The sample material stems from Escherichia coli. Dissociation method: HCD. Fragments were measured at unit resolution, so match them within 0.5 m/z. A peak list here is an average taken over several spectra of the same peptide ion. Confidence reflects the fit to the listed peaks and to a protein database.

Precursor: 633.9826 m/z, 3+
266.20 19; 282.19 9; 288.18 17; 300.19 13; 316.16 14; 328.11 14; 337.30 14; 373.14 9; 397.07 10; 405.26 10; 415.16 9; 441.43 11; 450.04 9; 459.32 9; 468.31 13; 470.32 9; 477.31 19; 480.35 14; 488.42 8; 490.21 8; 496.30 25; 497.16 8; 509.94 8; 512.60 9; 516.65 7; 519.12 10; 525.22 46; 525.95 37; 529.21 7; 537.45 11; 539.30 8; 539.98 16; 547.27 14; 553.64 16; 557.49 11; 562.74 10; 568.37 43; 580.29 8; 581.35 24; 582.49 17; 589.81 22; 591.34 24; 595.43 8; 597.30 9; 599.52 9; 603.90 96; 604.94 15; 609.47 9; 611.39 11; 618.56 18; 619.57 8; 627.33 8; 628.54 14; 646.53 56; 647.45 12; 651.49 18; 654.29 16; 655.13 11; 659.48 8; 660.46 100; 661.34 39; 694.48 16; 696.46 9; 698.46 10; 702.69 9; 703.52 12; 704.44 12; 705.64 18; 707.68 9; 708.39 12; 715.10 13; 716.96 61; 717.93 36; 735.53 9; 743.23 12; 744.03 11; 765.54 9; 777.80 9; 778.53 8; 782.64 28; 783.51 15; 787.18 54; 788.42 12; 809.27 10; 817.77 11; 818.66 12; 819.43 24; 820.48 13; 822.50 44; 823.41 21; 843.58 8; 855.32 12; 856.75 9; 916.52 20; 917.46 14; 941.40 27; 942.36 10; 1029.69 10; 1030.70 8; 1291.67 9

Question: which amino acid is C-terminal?
Residue: lysine (K).

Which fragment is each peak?
266.20 y2 +L[Label:13C(6)]K; 337.30 y3 +A; 468.31 y4 +M; 581.35 y5 +I; 694.48 y6 +L; 765.54 y7 +A; 822.50 y8 +G; 480.35 y9++ +H; 537.45 y11++ +GG; 1291.67 y13 +SM; 646.53 y13++; 715.10 y14++ +H; 787.18 y16++ +SG; 525.22 y16+++; 843.58 y17++ +I; 328.11 b3 +C[Pyro-carbamidomethyl]AI; 415.16 b4 +S; 941.40 b10; 539.98 b11++ +H; 568.37 b12++ +G; 603.90 b13++ +A; 660.46 b14++ +L; 716.96 b15++ +I; 782.64 b16++ +M; 817.77 b17++ +A; 300.19 a3; 823.41 y8 13C; 942.36 b10 13C

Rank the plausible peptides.
  C[Pyro-carbamidomethyl]AISGHSMGGHGALIMAL[Label:13C(6)]K (very high, 99%)

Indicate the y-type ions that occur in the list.
y2, y3, y4, y5, y6, y7, y8, y9, y11, y13, y14, y16 and y17.

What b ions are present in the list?
b3, b4, b10, b11, b12, b13, b14, b15, b16 and b17.

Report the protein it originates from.
S-formylglutathione hydrolase YeiG (yeiG, P33018), residues 139 to 157.